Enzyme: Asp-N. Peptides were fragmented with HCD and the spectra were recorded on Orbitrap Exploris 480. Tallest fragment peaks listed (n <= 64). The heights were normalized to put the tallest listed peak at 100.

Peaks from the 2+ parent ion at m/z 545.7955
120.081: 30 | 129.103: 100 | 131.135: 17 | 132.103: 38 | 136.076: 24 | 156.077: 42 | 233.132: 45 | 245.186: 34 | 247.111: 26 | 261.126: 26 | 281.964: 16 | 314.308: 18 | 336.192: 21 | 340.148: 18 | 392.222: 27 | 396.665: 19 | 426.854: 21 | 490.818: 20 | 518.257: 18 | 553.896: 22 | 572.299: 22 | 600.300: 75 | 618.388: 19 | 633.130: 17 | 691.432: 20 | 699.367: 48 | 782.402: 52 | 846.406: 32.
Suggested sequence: DKDQLVM(+15.99)LL (confidence 0.98)
Mods: oxidation on M7; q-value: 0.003
Identified fragments:
* 132.103 = y(1)
* 245.186 = y(2)
* 392.222 = y(3)
* 600.300 = b(5)
* 699.367 = b(6)
* 846.406 = b(7)
* 782.402 = b(7)-CH4SO